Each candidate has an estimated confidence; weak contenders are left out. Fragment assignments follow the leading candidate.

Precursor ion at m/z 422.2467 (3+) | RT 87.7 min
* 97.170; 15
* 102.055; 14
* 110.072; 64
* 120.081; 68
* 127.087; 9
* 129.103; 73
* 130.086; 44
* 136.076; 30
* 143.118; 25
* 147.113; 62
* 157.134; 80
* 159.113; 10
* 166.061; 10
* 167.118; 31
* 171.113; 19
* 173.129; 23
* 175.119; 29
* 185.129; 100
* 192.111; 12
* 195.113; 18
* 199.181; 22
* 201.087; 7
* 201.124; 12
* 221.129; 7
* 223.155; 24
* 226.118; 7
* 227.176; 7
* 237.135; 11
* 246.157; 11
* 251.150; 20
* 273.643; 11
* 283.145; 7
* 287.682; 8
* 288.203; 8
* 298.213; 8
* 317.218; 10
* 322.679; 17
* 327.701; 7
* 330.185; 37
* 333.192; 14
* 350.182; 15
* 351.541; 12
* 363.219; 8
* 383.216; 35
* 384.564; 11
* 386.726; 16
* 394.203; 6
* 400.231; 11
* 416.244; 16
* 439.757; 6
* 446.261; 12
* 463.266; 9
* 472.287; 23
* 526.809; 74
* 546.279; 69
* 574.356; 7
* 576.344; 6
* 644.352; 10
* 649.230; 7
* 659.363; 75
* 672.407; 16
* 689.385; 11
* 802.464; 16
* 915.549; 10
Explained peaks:
y1 +K 147.113
y3 +AV 317.218
y3^2+ 159.113
y4 +E 446.261
y5 +K 574.356
y5^2+ 287.682
y6 +D 689.385
y7 +L 802.464
y8 +I 915.549
y9^2+ +H 526.809
y9^3+ 351.541
y10^3+ +V 384.564
b3 +[Acetyl]-AVH 350.182
b4 +I 463.266
y1-H2O 129.103
y1-NH3 130.086
b2-H2O 195.113
a2 185.129
parent-H2O^3+ 416.244
imm(E) 102.055
imm(H) 110.072
ID: [Acetyl]-AVHILDKEAVK
Match confidence: 80%

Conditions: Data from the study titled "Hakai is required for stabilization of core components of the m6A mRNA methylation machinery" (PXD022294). The analysed material came from Drosophila melanogaster. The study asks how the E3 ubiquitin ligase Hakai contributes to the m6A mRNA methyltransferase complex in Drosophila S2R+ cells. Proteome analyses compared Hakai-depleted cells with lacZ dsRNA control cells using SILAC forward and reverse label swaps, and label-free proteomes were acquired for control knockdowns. Proteins were cut into peptides with trypsin. Fragmentation by HCD; spectra measured on Q Exactive Plus.